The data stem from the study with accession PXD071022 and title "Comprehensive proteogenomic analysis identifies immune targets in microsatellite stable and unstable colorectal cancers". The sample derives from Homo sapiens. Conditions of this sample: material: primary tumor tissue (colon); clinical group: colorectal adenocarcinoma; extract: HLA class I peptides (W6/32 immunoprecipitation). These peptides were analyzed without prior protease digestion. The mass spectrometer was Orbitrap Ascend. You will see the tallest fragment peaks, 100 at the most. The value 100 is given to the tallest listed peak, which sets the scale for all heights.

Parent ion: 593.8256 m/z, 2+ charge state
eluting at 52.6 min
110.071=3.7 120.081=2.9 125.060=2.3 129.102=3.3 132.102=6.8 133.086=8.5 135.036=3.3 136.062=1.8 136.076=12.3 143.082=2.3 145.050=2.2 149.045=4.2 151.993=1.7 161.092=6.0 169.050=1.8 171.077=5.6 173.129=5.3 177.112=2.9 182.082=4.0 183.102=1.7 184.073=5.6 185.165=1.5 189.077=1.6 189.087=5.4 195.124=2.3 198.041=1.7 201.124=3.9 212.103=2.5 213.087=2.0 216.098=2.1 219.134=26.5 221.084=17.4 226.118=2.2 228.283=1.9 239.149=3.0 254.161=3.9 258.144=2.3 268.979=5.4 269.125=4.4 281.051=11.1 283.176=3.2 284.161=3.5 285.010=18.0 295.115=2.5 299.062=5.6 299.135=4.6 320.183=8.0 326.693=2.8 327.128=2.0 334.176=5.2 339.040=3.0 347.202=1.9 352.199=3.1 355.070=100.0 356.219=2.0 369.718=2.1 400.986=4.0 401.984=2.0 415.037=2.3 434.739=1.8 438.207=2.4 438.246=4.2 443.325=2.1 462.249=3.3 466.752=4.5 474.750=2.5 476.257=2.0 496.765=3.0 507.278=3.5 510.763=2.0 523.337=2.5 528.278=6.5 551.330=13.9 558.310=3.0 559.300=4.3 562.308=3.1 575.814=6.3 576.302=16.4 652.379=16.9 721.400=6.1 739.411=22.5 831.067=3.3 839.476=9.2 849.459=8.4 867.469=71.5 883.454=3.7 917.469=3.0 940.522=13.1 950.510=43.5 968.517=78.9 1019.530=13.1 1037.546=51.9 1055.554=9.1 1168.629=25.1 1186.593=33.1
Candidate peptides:
  RPPSITSQTSL, 99%
PTMs: none
Mass error: +1.1 ppm
Bond coverage: 8 of 10
Protein match: Abl interactor 2 (ABI2, Q9NYB9)
Position in protein: 373-383
Neutral mass: 1185.637 Da
Residues the ladder does not order: R1-P2, P3-S4
Marked peaks: 132.102 is y1; 161.092 is TS-CO internal; 171.077 is TS-H2O internal; 189.087 is TS internal; 201.124 is y2-H2O; 216.098 is SQ internal; 219.134 is y2; 254.161 is b2; 320.183 is y3; 326.693 is b6++; 438.246 is b4; 523.337 is a5; 528.278 is b10++; 551.330 is b5; 652.379 is b6; 721.400 is b7-H2O; 739.411 is b7; 839.476 is a8; 849.459 is b8-H2O; 867.469 is b8; 940.522 is a9; 950.510 is b9-H2O; 968.517 is b9; 1037.546 is b10-H2O; 1055.554 is b10